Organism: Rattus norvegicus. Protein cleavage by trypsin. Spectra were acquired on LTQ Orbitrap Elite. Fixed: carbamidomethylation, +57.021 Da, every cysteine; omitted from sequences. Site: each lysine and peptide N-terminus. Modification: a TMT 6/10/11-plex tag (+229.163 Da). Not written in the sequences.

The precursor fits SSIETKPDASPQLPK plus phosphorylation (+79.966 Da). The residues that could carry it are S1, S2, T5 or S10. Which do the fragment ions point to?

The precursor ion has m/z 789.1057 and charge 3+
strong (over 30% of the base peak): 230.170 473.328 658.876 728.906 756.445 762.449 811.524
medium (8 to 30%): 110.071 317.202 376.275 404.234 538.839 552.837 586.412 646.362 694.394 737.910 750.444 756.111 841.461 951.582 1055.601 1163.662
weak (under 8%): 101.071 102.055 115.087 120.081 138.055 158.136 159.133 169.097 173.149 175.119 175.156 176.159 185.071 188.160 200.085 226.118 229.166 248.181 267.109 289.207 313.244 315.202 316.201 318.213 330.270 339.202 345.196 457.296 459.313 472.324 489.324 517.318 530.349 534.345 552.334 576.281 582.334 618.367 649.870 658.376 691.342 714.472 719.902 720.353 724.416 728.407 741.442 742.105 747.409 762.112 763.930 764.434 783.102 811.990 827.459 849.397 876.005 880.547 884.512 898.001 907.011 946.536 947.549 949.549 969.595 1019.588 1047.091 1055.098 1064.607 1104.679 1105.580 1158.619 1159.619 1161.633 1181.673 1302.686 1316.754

Assigned site S10: SSIETKPDAS[Phospho]PQLPK. Ion evidence (b6^2 at 552.837, b8^2 at 658.876 and b9^2 at 694.394) fits S10, not T5. On the basis of b2 at 404.234, b6^2 at 552.837 and b8^2 at 658.876, the site that fits is S10, not S2. Checked against b1 at 317.202, b6^2 at 552.837 and b8^2 at 658.876: S10 fits, no fit for S1.

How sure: 99%
Interpreted peaks: 101.071 is imm(Q), 102.055 is imm(E), 226.118 is internal PQ, 230.170 is cleaved tag, 289.207 is a1, 317.202 is b1, 339.202 is internal PQL, 376.275 is y1, 404.234 is b2, 459.313 is internal TK, 473.328 is y2, 489.324 is a3, 517.318 is b3, 552.837 is b6^2, 582.334 is y9-H3PO4^2, 586.412 is y3, 618.367 is a4, 646.362 is b4, 649.870 is b8-H2O^2, 658.876 is b8^2, 694.394 is b9^2, 714.472 is y4, 728.906 is b10-H3PO4^2, 747.409 is b5, 756.445 is precursor-H3PO4^3, 783.102 is precursor-H2O^3, 811.524 is y5, 841.461 is b12-H3PO4^2, 876.005 is y12-H3PO4^2, 880.547 is y6-H3PO4, 898.001 is b13-H3PO4^2, 946.536 is b14-H3PO4^2, 951.582 is y7-H3PO4, 1163.662 is y9-H3PO4, 1316.754 is b8